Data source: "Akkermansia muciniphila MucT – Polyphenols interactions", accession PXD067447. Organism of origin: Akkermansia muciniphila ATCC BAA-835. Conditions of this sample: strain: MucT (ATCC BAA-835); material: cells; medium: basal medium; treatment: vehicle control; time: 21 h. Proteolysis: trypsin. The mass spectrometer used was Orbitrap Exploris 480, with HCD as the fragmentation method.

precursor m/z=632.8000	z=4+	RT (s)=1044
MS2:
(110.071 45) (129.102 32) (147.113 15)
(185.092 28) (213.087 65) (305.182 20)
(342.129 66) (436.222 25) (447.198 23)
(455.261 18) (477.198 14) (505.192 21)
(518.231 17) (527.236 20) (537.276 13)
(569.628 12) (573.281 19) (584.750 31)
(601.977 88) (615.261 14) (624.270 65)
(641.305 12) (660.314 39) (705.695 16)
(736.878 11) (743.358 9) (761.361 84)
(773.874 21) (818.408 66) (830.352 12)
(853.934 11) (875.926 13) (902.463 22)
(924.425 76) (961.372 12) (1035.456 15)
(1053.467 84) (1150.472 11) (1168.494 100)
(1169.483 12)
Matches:
#1 HFADIGHDPAERTTTYENVQAR, probability 60%
Neutral mass: 2527.171 Da
Interpreted peaks:
761.361,y13-17^2+
818.408,y14^2+
110.071,imm. H
447.198,b8^2+
875.926,y15^2+
641.305,b6